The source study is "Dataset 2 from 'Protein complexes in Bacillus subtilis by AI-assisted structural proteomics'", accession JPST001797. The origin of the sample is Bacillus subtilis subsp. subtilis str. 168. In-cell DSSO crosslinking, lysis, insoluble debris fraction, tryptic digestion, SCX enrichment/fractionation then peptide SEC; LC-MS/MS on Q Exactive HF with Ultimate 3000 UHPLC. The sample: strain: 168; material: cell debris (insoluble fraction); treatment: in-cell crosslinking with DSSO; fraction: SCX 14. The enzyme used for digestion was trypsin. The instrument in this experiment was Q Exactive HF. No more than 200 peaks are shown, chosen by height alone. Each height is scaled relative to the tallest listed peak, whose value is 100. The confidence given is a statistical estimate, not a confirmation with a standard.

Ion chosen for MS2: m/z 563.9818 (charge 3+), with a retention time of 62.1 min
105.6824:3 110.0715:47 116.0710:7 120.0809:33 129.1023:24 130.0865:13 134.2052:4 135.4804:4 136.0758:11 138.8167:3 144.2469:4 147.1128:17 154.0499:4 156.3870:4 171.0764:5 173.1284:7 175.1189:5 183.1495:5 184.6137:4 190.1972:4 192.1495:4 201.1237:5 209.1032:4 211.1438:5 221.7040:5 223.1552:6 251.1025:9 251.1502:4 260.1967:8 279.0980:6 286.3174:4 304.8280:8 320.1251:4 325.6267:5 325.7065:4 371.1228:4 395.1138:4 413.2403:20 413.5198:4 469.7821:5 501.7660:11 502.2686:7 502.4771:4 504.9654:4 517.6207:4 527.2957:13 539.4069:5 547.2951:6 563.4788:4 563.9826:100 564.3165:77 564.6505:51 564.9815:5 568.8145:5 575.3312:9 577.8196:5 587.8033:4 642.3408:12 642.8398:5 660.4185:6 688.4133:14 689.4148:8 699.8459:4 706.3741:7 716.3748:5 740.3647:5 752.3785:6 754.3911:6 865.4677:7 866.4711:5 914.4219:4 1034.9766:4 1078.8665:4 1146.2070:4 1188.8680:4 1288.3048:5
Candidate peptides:
1) RLASFIHIDTEFLK, probability 0.99
Modified residues: none | Theoretical neutral mass: 1688.9250 Da | Bond coverage: 9 of 13 | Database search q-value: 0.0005 | Taxon: Bacillus subtilis | Neutral mass: 1688.924 Da | Order not fixed by the main ion series: R1-F5
Fragment assignments: 147.1128 (y1), 260.1967 (y2), 752.3785 (y6), 865.4677 (y7), 501.7660 (y8++), 575.3312 (b5), 688.4133 (b6), 413.2403 (b7++), 469.7821 (b8++), 527.2957 (b9++), 577.8196 (b10++), 642.3408 (b11++), 129.1023 (y1-H2O), 130.0865 (y1-NH3), 568.8145 (b10-H2O++), 660.4185 (a6), 563.9826 (precursor+++), 223.1552 (internal IH-CO), 251.1502 (internal IH), 110.0715 (H immonium), 120.0809 (F immonium), 502.2686 (y8++ isotope), 564.3165 (precursor+++ isotope), 564.6505 (precursor+++ 2nd isotope), 564.9815 (precursor+++ 3rd isotope), 642.8398 (b11++ isotope), 689.4148 (b6 isotope), 866.4711 (y7 isotope)